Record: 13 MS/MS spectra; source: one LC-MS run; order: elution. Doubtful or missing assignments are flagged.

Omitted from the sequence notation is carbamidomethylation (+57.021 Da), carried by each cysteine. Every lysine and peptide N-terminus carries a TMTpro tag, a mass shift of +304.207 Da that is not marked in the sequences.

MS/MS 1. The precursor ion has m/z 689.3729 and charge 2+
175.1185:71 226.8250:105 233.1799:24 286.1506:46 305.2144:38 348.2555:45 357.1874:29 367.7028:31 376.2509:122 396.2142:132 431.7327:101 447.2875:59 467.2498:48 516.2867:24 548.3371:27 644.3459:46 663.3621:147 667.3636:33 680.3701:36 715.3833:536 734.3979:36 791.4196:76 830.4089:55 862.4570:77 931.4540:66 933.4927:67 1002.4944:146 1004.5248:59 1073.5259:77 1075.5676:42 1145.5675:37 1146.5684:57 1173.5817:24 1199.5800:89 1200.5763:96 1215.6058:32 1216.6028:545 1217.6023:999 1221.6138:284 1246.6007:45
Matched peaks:
- y1 +R, 175.1185
- y5, 516.2867
- y7 +GA, 644.3459
- y8 +A, 715.3833
- y9 +D, 830.4089
- y10 +T, 931.4540
- y11 +A, 1002.4944
- b1 +A, 376.2509
- b2 +A, 447.2875
- b3 +T, 548.3371
- b4 +D, 663.3621
- b5 +A, 734.3979
- b6 +G, 791.4196
- b7 +A, 862.4570
- b8 +A, 933.4927
- b9 +A, 1004.5248
- b10 +A, 1075.5676
- y2-NH3, 286.1506
- y3-NH3, 357.1874
- a1, 348.2555
- prec-H2O^2, 680.3701
- intact tag, 305.2144
Best match: AATDAGAAAAQR
Probability correct: 0.99
Monoisotopic mass: 1376.7333 Da
Cleavages seen: 11 of 11

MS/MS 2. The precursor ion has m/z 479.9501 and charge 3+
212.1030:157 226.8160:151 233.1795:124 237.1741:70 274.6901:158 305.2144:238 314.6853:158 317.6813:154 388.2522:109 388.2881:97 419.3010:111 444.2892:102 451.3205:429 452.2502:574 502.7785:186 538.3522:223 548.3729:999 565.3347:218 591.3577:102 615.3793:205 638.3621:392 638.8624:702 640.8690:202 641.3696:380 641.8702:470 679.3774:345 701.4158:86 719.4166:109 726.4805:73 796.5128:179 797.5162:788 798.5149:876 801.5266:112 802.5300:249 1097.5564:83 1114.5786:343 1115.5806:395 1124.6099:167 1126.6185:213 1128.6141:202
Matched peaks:
- y1 +K, 451.3205
- y2 +P, 548.3729
- y2^2, 274.6901
- b1 +M[+15.9949], 452.2502
- b2 +I, 565.3347
- b3 +N, 679.3774
- b3-CH4SO, 615.3793
- intact tag, 305.2144
Best match: M[+15.9949]INPNPK
Probability correct: 0.98
Monoisotopic mass: 1436.8307 Da
Cleavages seen: 5 of 6

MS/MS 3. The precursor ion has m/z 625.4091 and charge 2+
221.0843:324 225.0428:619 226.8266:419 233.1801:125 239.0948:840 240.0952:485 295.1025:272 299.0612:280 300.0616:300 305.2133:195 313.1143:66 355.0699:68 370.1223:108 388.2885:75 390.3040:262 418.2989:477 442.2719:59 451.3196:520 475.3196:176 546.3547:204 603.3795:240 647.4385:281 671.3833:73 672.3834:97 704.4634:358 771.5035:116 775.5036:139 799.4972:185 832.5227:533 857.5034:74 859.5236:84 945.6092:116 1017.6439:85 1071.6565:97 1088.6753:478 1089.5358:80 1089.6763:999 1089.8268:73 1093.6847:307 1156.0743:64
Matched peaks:
- y1 +K, 451.3196
- y3 +PV, 647.4385
- y4 +G, 704.4634
- y5 +A, 775.5036
- y6 +G, 832.5227
- b1 +I, 418.2989
- b2 +G, 475.3196
- b3 +A, 546.3547
- b4 +G, 603.3795
- b6 +PV, 799.4972
- a1, 390.3040
- a6, 771.5035
- intact tag, 305.2133
Best match: IGAGPVK
Probability correct: 0.99
Monoisotopic mass: 1248.8051 Da
Cleavages seen: 5 of 6

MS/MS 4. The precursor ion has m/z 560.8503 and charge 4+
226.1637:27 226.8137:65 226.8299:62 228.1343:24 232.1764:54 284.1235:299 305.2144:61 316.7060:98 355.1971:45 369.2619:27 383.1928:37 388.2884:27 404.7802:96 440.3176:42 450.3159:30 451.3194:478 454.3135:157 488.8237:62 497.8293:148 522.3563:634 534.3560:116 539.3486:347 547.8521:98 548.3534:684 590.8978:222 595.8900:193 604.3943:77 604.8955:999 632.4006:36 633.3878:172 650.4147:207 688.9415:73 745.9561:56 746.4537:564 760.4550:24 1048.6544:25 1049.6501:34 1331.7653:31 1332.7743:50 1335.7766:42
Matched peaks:
- y1 +K, 451.3194
- y1^2, 226.1637
- y2 +A, 522.3563
- y3 +Q, 650.4147
- b1^2 +K, 369.2619
- b2^2 +A, 404.7802
- b3^2 +V, 454.3135
- b4^2 +S, 497.8293
- b5^2 +T, 548.3534
- b6^2 +L, 604.8955
- b8^2 +PA, 688.9415
- b9^2 +D, 746.4537
- y3-H2O, 632.4006
- y3-NH3, 633.3878
- b4-H2O^2, 488.8237
- b5-H2O^2, 539.3486
- b6-H2O^2, 595.8900
- VQ internal, 228.1343
- PAD internal, 284.1235
- PADV internal, 383.1928
- intact tag, 305.2144
Best match: KAVSTLPADVQAK
Probability correct: 0.99
Monoisotopic mass: 2239.3722 Da
Cleavages seen: 11 of 12

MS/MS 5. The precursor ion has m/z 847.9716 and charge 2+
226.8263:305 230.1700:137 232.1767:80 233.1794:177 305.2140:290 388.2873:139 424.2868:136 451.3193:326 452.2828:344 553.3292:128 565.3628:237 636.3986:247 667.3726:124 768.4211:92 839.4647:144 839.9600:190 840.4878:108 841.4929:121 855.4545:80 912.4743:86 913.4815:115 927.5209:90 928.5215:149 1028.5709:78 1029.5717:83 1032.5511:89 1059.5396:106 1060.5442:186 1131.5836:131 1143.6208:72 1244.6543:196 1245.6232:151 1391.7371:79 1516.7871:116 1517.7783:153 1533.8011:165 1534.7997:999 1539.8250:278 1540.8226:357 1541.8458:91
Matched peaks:
- y1 +K, 451.3193
- y2 +N, 565.3628
- y3 +A, 636.3986
- y5 +GF, 840.4878
- y6 +S, 927.5209
- y7 +T, 1028.5709
- b1 +F, 452.2828
- b2 +T, 553.3292
- b3 +N, 667.3726
- b4 +T, 768.4211
- b5 +S, 855.4545
- b6 +G, 912.4743
- b7 +F, 1059.5396
- a1, 424.2868
- prec-NH3^2, 839.4647
- intact tag, 305.2140
- prec-NH3^2+i, 839.9600
- y7+i, 1029.5717
Best match: FTNTSGFANK
Probability correct: 0.99
Monoisotopic mass: 1693.9285 Da
Cleavages seen: 9 of 9

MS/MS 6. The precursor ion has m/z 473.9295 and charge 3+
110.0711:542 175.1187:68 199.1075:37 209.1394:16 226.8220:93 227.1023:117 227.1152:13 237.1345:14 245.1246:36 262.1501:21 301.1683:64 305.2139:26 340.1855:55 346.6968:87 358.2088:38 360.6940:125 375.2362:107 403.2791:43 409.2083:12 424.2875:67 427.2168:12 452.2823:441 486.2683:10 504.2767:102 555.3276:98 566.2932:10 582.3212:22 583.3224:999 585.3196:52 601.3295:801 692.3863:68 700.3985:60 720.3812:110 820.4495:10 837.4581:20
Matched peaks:
- y1 +R, 175.1187
- y2 +S, 262.1501
- y3 +L, 375.2362
- y4 +E, 504.2767
- y5 +P, 601.3295
- y5^2, 301.1683
- y6 +V, 700.3985
- y7 +H, 837.4581
- b1 +F, 452.2823
- b2 +M, 583.3224
- b3 +H, 720.3812
- b3^2, 360.6940
- y2-NH3, 245.1246
- y3-NH3, 358.2088
- y4-H2O, 486.2683
- a1, 424.2875
- a2, 555.3276
- a3, 692.3863
- PE-CO internal, 199.1075
- HV-CO internal, 209.1394
- PE internal, 227.1023
- HV internal, 237.1345
- PEL internal, 340.1855
- PELS internal, 427.2168
- imm. H, 110.0711
- intact tag, 305.2139
Best match: FMHVPELSR
Probability correct: 0.99
Monoisotopic mass: 1418.7665 Da
Cleavages seen: 8 of 8

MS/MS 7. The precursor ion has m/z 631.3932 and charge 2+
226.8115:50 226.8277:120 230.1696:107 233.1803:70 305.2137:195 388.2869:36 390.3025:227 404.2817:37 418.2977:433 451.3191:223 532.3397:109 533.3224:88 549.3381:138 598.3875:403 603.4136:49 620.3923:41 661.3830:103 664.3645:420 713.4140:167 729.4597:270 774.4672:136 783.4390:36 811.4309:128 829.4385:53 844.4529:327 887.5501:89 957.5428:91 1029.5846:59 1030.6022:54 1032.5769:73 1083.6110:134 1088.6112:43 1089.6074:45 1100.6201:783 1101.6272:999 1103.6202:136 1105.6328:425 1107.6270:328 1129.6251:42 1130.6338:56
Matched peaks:
- y6, 729.4597
- b1 +I, 418.2977
- b2 +D, 533.3224
- b3 +Q, 661.3830
- b4 +L, 774.4672
- b5 +L, 887.5501
- a1, 390.3025
- intact tag, 305.2137
Best match: IDQLLVTR
Probability correct: 0.90
Close rivals: LDQLLVTR (0.05)
The I/L forms fit the peaks equally well.
Monoisotopic mass: 1260.7726 Da
Cleavages seen: 5 of 7

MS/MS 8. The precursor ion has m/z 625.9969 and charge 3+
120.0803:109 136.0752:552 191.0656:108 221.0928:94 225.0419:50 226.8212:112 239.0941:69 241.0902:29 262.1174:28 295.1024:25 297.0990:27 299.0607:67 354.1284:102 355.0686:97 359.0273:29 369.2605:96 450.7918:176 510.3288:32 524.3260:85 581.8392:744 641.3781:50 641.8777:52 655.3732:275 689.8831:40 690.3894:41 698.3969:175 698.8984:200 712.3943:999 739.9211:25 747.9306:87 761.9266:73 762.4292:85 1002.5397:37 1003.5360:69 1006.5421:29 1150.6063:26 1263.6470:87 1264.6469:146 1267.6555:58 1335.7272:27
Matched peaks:
- y2 +GD, 191.0656
- y3 +Y, 354.1284
- b1^2 +K, 369.2605
- b2^2 +Y, 450.7918
- b3^2 +F, 524.3260
- b4^2 +D, 581.8392
- b5^2 +F, 655.3732
- b6^2 +N, 712.3943
- b7^2 +V, 761.9266
- YG internal, 221.0928
- FN internal, 262.1174
- imm. F, 120.0803
- imm. Y, 136.0752
- b7^2+i, 762.4292
Best match: KYFDFNVYGD
Probability correct: 0.99
Monoisotopic mass: 1874.9700 Da
Cleavages seen: 8 of 9

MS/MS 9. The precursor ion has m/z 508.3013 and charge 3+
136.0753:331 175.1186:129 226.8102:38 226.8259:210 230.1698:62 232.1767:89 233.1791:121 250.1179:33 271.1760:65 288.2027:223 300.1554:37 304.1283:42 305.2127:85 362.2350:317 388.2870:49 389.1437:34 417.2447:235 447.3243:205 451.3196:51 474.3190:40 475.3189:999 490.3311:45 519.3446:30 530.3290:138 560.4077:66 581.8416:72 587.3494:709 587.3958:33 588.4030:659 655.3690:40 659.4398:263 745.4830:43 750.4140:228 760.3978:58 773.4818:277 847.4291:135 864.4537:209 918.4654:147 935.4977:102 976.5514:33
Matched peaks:
- y1 +R, 175.1186
- y2 +L, 288.2027
- y3 +E, 417.2447
- y4 +I, 530.3290
- y5 +G, 587.3494
- y6 +Y, 750.4140
- y7 +N, 864.4537
- y8 +A, 935.4977
- b1 +G, 362.2350
- b2 +I, 475.3189
- b3 +L, 588.4030
- b4 +A, 659.4398
- b5 +N, 773.4818
- y2-NH3, 271.1760
- y7-NH3, 847.4291
- y8-NH3, 918.4654
- a2, 447.3243
- a3, 560.4077
- a5, 745.4830
- GIE internal, 300.1554
- imm. Y, 136.0753
- intact tag, 305.2127
Best match: GILANYGIELR
Probability correct: 0.99
Monoisotopic mass: 1521.8840 Da
Cleavages seen: 10 of 10

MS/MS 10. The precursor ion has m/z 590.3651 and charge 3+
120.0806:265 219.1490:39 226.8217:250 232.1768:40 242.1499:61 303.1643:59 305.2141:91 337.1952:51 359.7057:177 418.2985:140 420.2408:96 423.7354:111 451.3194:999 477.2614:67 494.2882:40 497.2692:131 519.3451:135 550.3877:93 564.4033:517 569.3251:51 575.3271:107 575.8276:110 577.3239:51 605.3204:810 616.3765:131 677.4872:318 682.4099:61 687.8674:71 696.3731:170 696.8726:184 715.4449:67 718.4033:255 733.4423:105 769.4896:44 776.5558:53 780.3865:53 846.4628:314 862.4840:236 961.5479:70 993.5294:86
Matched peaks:
- y1 +K, 451.3194
- y2 +L, 564.4033
- y3 +L, 677.4872
- y4 +V, 776.5558
- b1 +D, 420.2408
- b2 +G, 477.2614
- b3 +Q, 605.3204
- b4 +I, 718.4033
- b5 +Q, 846.4628
- b6 +F, 993.5294
- a3, 577.3239
- QI internal, 242.1499
- imm. F, 120.0806
- intact tag, 305.2141
Best match: DGQIQFVLLK
Probability correct: 0.99
Monoisotopic mass: 1768.0744 Da
Cleavages seen: 9 of 9

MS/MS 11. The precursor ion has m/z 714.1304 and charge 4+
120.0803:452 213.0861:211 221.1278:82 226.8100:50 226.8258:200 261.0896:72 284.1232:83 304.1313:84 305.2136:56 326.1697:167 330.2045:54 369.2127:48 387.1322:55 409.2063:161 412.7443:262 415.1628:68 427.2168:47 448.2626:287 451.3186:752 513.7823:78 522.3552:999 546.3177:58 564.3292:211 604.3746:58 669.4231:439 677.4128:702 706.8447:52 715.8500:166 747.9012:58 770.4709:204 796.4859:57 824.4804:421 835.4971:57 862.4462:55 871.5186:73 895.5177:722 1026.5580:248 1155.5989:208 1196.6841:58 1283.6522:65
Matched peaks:
- y1 +K, 451.3186
- y2 +A, 522.3552
- y3 +F, 669.4231
- y4 +T, 770.4709
- y5 +T, 871.5186
- y8 +PDL, 1196.6841
- b3 +TGT, 564.3292
- b4 +L, 677.4128
- b5 +F, 824.4804
- b6 +A, 895.5177
- b7 +M, 1026.5580
- b8 +E, 1155.5989
- b9 +Q, 1283.6522
- b3-H2O, 546.3177
- a5, 796.4859
- PD internal, 213.0861
- ME internal, 261.0896
- APD internal, 284.1232
- M[+15.9949]GV internal, 304.1313
- PDL internal, 326.1697
- PDLT internal, 427.2168
- imm. F, 120.0803
- intact tag, 305.2136
Best match: TGTLFAMEQM[+15.9949]GVAPDLTTFAK
Probability correct: 0.99
Monoisotopic mass: 2852.4949 Da
Cleavages seen: 13 of 20

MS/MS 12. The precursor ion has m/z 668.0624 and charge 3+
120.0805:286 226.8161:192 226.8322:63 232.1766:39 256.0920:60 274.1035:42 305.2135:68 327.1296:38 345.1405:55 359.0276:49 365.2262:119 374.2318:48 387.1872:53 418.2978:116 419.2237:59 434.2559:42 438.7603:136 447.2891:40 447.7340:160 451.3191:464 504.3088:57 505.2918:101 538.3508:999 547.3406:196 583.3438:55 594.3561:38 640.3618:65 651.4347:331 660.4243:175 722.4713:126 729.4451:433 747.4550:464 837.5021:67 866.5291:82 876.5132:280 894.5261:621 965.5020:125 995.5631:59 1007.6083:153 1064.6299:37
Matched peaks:
- y1 +K, 451.3191
- y2 +S, 538.3508
- y3 +L, 651.4347
- y4 +A, 722.4713
- y5 +D, 837.5021
- y7 +GT, 995.5631
- b1 +I, 418.2978
- b2 +E, 547.3406
- b3 +L, 660.4243
- b4 +S, 747.4550
- b5 +F, 894.5261
- b6 +I, 1007.6083
- b7 +G, 1064.6299
- b4-H2O, 729.4451
- b5-H2O, 876.5132
- a5, 866.5291
- GTD-H2O internal, 256.0920
- GTD internal, 274.1035
- GTDA internal, 345.1405
- IGTD internal, 387.1872
- imm. F, 120.0805
- intact tag, 305.2135
Best match: IELSFIGTDALSK
Probability correct: 0.99
Monoisotopic mass: 2001.1643 Da
Cleavages seen: 12 of 12

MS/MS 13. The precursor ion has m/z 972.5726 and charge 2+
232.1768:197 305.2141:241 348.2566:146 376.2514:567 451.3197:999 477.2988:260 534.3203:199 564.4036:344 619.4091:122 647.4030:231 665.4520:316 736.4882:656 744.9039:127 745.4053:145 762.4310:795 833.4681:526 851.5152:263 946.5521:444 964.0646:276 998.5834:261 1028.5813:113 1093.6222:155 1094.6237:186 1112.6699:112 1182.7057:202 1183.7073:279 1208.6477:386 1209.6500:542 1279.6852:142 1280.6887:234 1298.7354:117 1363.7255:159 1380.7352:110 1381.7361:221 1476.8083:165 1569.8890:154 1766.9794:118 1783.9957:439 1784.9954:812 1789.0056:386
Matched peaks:
- y1 +K, 451.3197
- y2 +I, 564.4036
- y3 +T, 665.4520
- y4 +A, 736.4882
- y5 +D, 851.5152
- y6 +F, 998.5834
- y8 +AL, 1182.7057
- b1 +A, 376.2514
- b2 +T, 477.2988
- b3 +G, 534.3203
- b4 +L, 647.4030
- b5 +D, 762.4310
- b6 +A, 833.4681
- b7 +L, 946.5521
- b8 +F, 1093.6222
- b9 +D, 1208.6477
- b10 +A, 1279.6852
- b11 +T, 1380.7352
- a1, 348.2566
- a4, 619.4091
- intact tag, 305.2141
- b8+i, 1094.6237
- y8+i, 1183.7073
- b9+i, 1209.6500
Best match: ATGLDALFDATIK
Probability correct: 0.65
Close rivals: ATGLDALFDATLK (0.35)
The I/L forms fit the peaks equally well.

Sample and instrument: Digestion of the proteins employed trypsin. MS instrument: Orbitrap Fusion Lumos.